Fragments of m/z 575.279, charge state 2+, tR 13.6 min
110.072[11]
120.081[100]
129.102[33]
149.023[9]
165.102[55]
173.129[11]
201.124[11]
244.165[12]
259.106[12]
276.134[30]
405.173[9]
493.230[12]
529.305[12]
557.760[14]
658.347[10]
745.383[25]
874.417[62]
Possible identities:
1. FQESEERPK - secure, 99%
Elemental formula: C49H76N14O18
Matched intensity: 74%
Backbone bonds with an ion: 5 of 8
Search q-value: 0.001
Taxon: Homo sapiens
Precursor neutral mass: 1148.543 Da
Residues the ladder does not order: F1-Q2, E6-R7, P8-K9
Identified fragments:
ion	m/z
F immonium	120.081
y1-H2O	129.102
y2	244.165
b2-NH3	259.106
b2	276.134
b3	405.173
b8-H2O²⁺	493.230
y4	529.305
y5	658.347
y6	745.383
y7	874.417

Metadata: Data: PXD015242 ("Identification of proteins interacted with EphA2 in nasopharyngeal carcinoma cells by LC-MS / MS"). The sample was taken from Homo sapiens. Experimental condition: strain: 5-8F nasopharyngeal carcinoma cell line; material: cell lysate; health: nasopharyngeal carcinoma; extract: anti-EphA2 co-immunoprecipitate, SDS-PAGE in-gel tryptic digest. Protease used: trypsin. Instrument: Q Exactive; fragmentation: HCD.